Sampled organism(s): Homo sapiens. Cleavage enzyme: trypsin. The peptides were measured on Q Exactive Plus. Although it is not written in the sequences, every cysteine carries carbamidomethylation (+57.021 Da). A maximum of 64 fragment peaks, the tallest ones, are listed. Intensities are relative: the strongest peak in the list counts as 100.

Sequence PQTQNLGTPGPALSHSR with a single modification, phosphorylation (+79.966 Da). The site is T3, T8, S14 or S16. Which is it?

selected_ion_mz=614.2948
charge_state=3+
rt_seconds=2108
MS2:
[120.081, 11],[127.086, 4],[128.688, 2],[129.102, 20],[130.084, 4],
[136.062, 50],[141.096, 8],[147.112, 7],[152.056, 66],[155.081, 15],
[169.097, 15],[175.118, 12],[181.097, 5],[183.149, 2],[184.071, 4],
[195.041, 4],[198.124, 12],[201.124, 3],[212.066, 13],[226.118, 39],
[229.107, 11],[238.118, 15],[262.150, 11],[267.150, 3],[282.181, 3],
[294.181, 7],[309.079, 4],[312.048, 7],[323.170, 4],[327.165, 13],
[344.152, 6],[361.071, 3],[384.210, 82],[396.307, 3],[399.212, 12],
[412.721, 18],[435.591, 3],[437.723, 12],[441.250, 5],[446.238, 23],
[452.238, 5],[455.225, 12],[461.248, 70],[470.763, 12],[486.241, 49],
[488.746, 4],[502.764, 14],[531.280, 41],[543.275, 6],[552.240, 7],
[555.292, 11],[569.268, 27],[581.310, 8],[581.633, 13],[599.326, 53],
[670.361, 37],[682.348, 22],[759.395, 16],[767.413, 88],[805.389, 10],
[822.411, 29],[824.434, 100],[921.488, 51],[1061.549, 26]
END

Site assignment: T8 (PQTQNLGT(ph)PGPALSHSR). Supporting ion data: b3 at 327.165, b5 at 569.268 and b6 at 682.348. Fit: T8, not T3. The evidence from y7^2 at 384.210, y7 at 767.413 and y8 at 824.434 fits T8 and not S14. Take y7^2 at 384.210, y7 at 767.413 and y8 at 824.434: this evidence fits T8 and not S16.

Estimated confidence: confident
Peak labels: 127.086 = internal PG-28 | 155.081 = internal PG | 169.097 = internal PA | 175.118 = y1 | 198.124 = a2 | 201.124 = internal LS | 226.118 = b2 | 262.150 = y2 | 282.181 = internal PAL | 323.170 = internal PGPA | 327.165 = b3 | 384.210 = y7^2 | 399.212 = y3 | 412.721 = y8^2 | 452.238 = y9-18^2 | 455.225 = b4 | 461.248 = y9^2 | 486.241 = y4 | 502.764 = y10-98^2 | 531.280 = y11-98^2 | 552.240 = b5-17 | 569.268 = b5 | 581.310 = y5-18 | 581.633 = p-98^3 | 599.326 = y5 | 670.361 = y6 | 682.348 = b6 | 759.395 = y15-98^2 | 767.413 = y7 | 822.411 = b8-98 | 824.434 = y8 | 921.488 = y9 | 1061.549 = y11-98